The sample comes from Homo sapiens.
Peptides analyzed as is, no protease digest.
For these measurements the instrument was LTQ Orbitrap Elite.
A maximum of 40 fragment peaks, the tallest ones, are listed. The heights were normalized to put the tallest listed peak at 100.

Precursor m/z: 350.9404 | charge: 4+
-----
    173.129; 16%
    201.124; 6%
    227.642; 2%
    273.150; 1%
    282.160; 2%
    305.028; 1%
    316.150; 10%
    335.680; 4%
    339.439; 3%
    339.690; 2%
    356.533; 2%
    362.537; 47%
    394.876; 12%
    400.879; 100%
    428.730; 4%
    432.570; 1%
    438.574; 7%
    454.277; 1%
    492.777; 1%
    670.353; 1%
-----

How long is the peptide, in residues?
Peptide length = 13 residues.

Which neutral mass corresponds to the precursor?
It comes to 1399.732 Da, via (m/z − 1.00728) × 4.

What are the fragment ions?
- 173.129: a2+
- 201.124: b2+
- 227.642: y4++
- 273.150: b5++
- 316.150: b3+
- 335.680: y6++
- 362.537: y10+++
- 400.879: y11+++
- 428.730: y8++
- 438.574: y12+++
- 454.277: y4+
- 492.777: y9++
- 670.353: y6+

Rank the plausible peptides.
SLDTKSVSEGHLK
Assignment confidence: near certain, 99%
Lower-ranked matches: none

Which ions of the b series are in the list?
b2, b3 and b5.